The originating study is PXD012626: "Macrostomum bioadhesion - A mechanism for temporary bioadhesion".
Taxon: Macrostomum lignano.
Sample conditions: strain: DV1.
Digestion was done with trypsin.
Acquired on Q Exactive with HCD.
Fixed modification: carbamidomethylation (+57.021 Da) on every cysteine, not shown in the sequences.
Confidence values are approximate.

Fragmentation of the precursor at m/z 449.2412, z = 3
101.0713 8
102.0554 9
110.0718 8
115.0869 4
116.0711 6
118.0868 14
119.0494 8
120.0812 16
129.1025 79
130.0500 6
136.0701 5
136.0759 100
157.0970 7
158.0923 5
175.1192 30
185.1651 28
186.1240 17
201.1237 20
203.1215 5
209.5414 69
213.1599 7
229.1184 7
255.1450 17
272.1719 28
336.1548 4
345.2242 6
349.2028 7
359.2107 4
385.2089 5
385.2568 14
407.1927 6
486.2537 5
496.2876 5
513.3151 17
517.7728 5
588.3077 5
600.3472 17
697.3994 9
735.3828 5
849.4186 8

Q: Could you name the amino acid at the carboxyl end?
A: The residue is arginine (R).

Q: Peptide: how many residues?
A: It has 11 residues.

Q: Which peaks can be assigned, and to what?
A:
101.07,Imm-Q
102.06,Imm-E
136.08,Imm-Y
158.09,y1-NH3
175.12,y1
201.12,DL-CO internal
229.12,DL internal
255.15,y2-NH3
272.17,y2
349.20,y6(2+)
385.26,y3
407.19,b3
486.25,KDLE internal
496.29,y4-NH3
513.32,y4
600.35,y5
697.40,y6

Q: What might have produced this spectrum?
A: YKDLEPSQLPR
Probability correct: 98%
Could also be: none

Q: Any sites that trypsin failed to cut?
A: 1, namely after K2.

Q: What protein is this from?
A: Phosphoglycerate mutase (BOX15_Mlig015371g1, A0A267EKS2), residues 148 to 158; it is shared, with other genes numbering 4.

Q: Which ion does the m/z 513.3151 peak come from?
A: The signal at m/z 513.3151 is annotated y4: the last 4 residues (QLPR), charge 1+.

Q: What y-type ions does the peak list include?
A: y1, y2, y3, y4, y5 and y6.